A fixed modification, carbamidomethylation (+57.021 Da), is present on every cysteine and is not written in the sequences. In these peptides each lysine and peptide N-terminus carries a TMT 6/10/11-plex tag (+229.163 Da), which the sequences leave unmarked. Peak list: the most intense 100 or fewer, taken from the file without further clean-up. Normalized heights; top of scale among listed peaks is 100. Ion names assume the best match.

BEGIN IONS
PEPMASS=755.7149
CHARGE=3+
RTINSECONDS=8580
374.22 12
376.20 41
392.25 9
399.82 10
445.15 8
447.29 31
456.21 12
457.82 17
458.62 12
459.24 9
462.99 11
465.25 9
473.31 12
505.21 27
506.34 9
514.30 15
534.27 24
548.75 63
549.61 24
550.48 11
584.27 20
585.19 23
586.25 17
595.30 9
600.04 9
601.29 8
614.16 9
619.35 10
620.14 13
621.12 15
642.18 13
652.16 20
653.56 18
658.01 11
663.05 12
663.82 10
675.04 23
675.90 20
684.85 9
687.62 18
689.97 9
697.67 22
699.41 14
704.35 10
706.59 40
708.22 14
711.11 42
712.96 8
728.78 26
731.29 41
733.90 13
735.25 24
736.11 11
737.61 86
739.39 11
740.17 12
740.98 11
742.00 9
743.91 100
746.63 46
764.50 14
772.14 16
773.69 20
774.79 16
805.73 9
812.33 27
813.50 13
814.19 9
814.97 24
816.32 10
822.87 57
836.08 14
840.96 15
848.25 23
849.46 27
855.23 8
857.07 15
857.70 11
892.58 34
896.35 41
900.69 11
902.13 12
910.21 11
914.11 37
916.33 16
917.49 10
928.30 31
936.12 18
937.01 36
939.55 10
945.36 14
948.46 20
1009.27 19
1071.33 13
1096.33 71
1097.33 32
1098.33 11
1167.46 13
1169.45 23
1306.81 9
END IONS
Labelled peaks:
- 595.30: y4
- 652.16: y5 +G
- 1096.33: y9
- 548.75: y9++
- 1167.46: y10 +A
- 620.14: y11++ +A
- 840.96: y15++
- 1169.45: b9
- 772.14: b12++ +PYL
- 836.08: b14++ +AG
- 896.35: b6-H2O
- 706.59: b11-H2O++
- 948.46: b16-H3PO4++
- 1097.33: y9 13C
Candidate: TSS(+79.97)LDTLAAPYLAGHWPR, probability 45%; TS(+79.97)SLDTLAAPYLAGHWPR, probability 40%; T(+79.97)SSLDTLAAPYLAGHWPR, probability 5%
Same sequence; the site is what is uncertain.
Observed mass: 2264.123 Da

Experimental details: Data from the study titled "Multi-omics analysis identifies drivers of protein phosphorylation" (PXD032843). The sample was obtained from Mus musculus. Sample conditions: strain: Collaborative Cross strains (mixed in multiplex); material: liver; treatment: fasted 6 hours; extract: Fe-NTA phosphopeptide enrichment; multiplexed samples: male and female mice of 58 Collaborative Cross strains plus pooled reference. Enzyme used for proteolysis: trypsin. How were the ions fragmented? By CID. Fragments were measured at unit resolution, so match them within 0.5 m/z.